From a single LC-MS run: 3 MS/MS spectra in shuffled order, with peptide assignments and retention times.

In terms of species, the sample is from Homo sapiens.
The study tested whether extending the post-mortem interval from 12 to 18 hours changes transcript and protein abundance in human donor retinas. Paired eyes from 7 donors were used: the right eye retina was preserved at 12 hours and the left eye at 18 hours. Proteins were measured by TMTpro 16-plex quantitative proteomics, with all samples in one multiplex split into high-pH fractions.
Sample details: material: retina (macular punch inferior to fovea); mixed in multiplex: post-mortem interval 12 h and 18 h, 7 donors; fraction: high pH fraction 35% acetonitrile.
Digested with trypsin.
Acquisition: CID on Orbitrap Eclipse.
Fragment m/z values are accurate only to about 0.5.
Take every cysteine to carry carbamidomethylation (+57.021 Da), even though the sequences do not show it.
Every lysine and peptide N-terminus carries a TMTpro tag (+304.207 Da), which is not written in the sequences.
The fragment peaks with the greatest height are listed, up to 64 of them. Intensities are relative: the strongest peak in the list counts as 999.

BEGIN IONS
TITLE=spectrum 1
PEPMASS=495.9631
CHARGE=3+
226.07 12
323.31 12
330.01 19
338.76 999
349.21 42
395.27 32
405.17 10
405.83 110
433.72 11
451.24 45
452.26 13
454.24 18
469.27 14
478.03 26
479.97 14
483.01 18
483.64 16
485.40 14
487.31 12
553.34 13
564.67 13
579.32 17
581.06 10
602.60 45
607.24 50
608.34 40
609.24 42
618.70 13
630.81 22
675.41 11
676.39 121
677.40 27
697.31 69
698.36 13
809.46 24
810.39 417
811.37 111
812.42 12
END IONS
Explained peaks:
y3++	338.76
b3++	349.21
y4++	395.27
b4++	405.83
y1	451.24
y1 M+1	452.26
y3	676.39
y3 M+1	677.40
b3	697.31
b3 M+1	698.36
b4	810.39
b4 M+1	811.37
Candidate peptides:
1) NMFLPQK (very high)
Retention time: 60.8 min

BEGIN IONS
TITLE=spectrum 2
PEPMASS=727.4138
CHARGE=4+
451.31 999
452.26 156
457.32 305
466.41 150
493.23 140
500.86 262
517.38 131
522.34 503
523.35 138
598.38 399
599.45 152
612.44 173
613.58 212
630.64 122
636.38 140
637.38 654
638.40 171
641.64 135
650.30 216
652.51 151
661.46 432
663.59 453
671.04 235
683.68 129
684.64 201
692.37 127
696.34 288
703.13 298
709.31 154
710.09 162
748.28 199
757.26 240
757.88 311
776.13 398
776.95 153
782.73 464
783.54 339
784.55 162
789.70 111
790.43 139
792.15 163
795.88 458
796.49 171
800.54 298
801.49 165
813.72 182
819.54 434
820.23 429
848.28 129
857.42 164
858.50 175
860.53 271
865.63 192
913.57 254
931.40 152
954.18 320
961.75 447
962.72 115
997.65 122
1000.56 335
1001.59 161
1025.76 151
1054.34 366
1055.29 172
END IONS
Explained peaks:
y1	451.31
y1 M+1	452.26
b2	517.38
y2	522.34
y2 M+1	523.35
y3	637.38
y3 M+1	638.40
y9++	671.04
b4 or y4	800.54
b12++	848.28
y5	857.42
b5	913.57
y14++	954.18
b14++	961.75
y15++	997.65
b6	1000.56
b6 M+1	1001.59
b15++	1025.76
y16++ or b16++	1054.34
Candidate peptides:
1) VLPWLSPEVLQQNLQGYDAK (very high)
Retention time: 102.8 min

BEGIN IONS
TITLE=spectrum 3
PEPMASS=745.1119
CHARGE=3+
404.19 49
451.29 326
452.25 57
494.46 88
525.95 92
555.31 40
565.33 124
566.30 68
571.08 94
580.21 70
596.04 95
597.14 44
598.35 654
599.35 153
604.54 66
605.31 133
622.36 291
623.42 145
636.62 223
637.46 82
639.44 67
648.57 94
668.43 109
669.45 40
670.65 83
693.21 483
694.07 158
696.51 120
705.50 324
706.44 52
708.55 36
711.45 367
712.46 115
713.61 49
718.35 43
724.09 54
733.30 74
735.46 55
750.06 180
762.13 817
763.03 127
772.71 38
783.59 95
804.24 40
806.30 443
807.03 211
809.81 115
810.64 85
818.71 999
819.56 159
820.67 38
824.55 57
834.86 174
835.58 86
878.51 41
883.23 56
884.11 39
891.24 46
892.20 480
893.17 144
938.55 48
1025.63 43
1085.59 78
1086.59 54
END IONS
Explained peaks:
y1	451.29
y1 M+1	452.25
b7++	525.95
b2	555.31
b9-H2O++	596.04
y2	598.35
y2 M+1	599.35
b9++	605.31
b10++	648.57
b3	668.43
b3 M+1	669.45
b11-H2O++	696.51
b11++	705.50
y3	711.45
y3 M+1	712.46
b12++	762.13
y12++	783.59
b13++	818.71
y4	824.55
b5	878.51
b14++	892.20
y5	938.55
y6	1025.63
Candidate peptides:
1) LHLPIGDSASNLLFK (very high)
Retention time: 84.0 min